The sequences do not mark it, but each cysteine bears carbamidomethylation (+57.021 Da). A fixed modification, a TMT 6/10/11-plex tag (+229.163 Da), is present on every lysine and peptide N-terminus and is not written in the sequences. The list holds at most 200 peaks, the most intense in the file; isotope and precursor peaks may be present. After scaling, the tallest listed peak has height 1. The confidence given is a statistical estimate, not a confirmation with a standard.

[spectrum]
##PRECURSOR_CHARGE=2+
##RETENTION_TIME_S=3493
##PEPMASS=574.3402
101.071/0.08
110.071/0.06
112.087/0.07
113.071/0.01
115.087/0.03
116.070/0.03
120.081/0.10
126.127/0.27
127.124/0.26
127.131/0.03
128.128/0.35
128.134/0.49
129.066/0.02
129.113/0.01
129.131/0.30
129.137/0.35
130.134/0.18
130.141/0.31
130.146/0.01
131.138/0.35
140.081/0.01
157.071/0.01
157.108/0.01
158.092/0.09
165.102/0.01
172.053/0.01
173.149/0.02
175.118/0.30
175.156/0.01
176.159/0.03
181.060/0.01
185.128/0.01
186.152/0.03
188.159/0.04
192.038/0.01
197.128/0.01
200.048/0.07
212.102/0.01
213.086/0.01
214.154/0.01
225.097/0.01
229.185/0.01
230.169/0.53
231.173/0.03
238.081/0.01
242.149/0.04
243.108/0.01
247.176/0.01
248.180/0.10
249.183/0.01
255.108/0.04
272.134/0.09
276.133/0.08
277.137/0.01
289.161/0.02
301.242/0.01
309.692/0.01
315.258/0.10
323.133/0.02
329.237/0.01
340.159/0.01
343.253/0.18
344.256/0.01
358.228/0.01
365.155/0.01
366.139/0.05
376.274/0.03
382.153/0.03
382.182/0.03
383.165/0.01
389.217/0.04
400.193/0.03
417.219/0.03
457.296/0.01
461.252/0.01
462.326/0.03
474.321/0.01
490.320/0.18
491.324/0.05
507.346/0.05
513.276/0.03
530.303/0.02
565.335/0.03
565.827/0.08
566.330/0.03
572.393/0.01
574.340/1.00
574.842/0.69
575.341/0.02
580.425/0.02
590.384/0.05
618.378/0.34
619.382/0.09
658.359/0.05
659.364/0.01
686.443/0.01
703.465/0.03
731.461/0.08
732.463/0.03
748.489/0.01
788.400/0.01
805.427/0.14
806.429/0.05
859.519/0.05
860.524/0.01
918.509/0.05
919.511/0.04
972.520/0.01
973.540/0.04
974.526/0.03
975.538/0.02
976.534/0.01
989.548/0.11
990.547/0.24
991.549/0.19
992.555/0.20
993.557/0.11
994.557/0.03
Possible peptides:
1. LFQIQNR, probability 99%
Modified residues: only the fixed ones; Theoretical neutral mass: 1146.6712 Da; Precursor mass error: -4.7 ppm; Explained intensity: 79%; Bond coverage: 6 of 6; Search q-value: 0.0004; Protein: Antiviral innate immune response receptor RIG-I (Rigi, Q6Q899); Organism: Mus musculus; Observed mass: 1146.666 Da; Order not shown by the fragments: none
Marked peaks: precursor++ (574.34); precursor++ iso1 (574.84); intact tag (230.17); tag reporter (128.13); tag reporter (128.13); tag reporter (129.14); tag reporter (131.14); b3 (618.38); tag reporter (130.14); y1 (175.12); tag reporter (129.13); tag reporter (126.13); tag reporter (127.12); tag reporter (130.13); b1 (343.25); b2 (490.32); y6 (805.43); imm. F (120.08); a1 (315.26); b3 iso1 (619.38); y2-NH3 (272.13); y1-NH3 (158.09); b4 (731.46); internal-FQ (276.13); precursor-NH3++ (565.83); imm. Q (101.07); imm. R-NH3 (112.09); a3 (590.38); b2 iso1 (491.32); b5 (859.52); y5 (658.36); y6 iso1 (806.43); internal-FQI (389.22); internal-QI (242.15); y3-NH3 (400.19); precursor-NH3++ iso1 (566.33); y3 (417.22); a4 (703.47); b4 iso1 (732.46); intact tag iso1 (231.17); a2 (462.33); y4-NH3 (513.28); tag reporter (127.13); precursor-H2O++ (565.34); y4 (530.30); y2 (289.16); precursor++ iso2 (575.34); y5 iso1 (659.36); internal-QN (243.11); b5 iso1 (860.52); b1 iso1 (344.26); imm. R (129.11); y6-NH3 (788.40); internal-QI-CO (214.15); internal-FQ iso1 (277.14); y1-H2O (157.11); tag reporter (130.15)

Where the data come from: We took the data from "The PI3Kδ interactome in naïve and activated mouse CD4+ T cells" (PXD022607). Source organism: Mus musculus. Experimental condition: material: CD4+ T cell blasts; extract: streptavidin affinity purification; mixed: p110δ-AviTag vs control pull-down, unstimulated vs TCR-stimulated. Protein digestion was performed with trypsin. Acquired on Q Exactive Plus with HCD.